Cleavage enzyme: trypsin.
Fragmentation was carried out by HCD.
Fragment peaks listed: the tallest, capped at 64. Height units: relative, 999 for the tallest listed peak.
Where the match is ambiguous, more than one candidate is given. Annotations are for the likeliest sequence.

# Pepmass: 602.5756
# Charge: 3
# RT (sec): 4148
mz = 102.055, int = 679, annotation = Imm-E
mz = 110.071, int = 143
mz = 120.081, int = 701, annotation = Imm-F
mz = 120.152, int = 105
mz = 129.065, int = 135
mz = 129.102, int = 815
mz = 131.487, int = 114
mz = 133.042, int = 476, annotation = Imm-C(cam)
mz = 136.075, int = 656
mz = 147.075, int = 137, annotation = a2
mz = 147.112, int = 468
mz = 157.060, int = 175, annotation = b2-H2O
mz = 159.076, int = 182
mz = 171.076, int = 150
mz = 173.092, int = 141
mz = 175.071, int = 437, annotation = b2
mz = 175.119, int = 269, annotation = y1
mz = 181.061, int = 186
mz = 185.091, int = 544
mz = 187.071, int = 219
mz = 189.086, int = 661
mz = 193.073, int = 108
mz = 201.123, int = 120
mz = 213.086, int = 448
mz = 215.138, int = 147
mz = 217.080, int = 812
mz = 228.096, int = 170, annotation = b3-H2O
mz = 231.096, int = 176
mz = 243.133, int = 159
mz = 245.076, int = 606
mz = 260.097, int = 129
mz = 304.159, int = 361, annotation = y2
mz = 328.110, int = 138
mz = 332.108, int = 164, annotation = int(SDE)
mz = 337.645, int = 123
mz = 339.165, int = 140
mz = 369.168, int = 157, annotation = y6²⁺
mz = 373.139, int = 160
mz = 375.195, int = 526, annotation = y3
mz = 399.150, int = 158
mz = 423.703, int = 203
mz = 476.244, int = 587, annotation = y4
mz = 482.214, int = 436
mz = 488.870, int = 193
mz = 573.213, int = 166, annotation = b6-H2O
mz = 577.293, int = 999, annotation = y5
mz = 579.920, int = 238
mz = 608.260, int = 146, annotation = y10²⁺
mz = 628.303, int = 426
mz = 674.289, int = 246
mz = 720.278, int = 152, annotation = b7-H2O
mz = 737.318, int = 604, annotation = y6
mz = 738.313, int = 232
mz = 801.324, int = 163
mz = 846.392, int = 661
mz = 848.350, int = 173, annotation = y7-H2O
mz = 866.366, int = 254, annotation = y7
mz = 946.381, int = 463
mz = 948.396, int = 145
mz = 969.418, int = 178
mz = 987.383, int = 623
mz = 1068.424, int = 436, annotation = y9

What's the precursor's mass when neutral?
That works out to 1804.705 Da: (m/z − 1.00728) × 3.

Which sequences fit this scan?
SSADTEFSDEC[+57.0215]TTAER
Conf.: 0.99

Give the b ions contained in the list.
b2.

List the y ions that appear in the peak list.
y1, y2, y3, y4, y5, y6, y7, y9 and y10.

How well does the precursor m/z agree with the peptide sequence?
theoretical_mz=602.5759; error=-0.4 ppm.